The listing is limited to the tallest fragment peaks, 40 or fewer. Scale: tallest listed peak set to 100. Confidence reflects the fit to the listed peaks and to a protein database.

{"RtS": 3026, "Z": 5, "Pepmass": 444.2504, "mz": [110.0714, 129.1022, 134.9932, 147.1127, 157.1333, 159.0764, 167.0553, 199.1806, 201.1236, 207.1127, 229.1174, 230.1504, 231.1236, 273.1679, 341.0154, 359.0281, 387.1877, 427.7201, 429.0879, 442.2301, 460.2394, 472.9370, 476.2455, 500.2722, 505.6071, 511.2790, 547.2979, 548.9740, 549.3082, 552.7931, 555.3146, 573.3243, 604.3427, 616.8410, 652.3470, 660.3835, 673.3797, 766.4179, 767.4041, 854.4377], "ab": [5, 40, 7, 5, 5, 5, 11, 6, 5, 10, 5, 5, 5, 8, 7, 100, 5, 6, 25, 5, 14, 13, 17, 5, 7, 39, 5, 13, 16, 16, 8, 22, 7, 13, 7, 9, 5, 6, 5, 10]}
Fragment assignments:
147.1127  y1 +K
476.2455  y5
604.3427  y6 +K
767.4041  y7 +Y
854.4377  y8 +S
427.7201  y8²⁺
552.7931  y10²⁺ +HI
616.8410  y11²⁺ +K
673.3797  y12²⁺ +I
472.9370  y13³⁺ +A
766.4179  y14²⁺ +D
511.2790  y14³⁺
548.9740  y15³⁺ +L
230.1504  b2 +TK
460.2394  b4 +ET
573.3243  b5 +L
129.1022  y1-H2O
442.2301  b4-H2O
555.3146  b5-H2O
201.1236  internal IS
229.1174  internal LD
110.0714  imm. H
549.3082  y15³⁺ M+1
Proposed sequence: TKETLLDAIKHISYKGGNTK (near certain, 99%)
PTMs: none | Precursor error: -0.4 ppm | Source protein: Collagen alpha-1(XIV) chain (COL14A1, Q05707) | Species: Homo sapiens | Precursor neutral mass: 2216.216 Da

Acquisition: Taxon: Homo sapiens. The sample: run type: fraction series; material: ureter tissue; clinical group: healthy; extract: whole tissue protein extract, OFFGel isoelectric focusing prefractionation, tryptic digest; method: Q Exactive, 120 min reversed-phase gradient, DDA; fraction: OFFGel fraction 2. Protease: trypsin. Fragmented by HCD.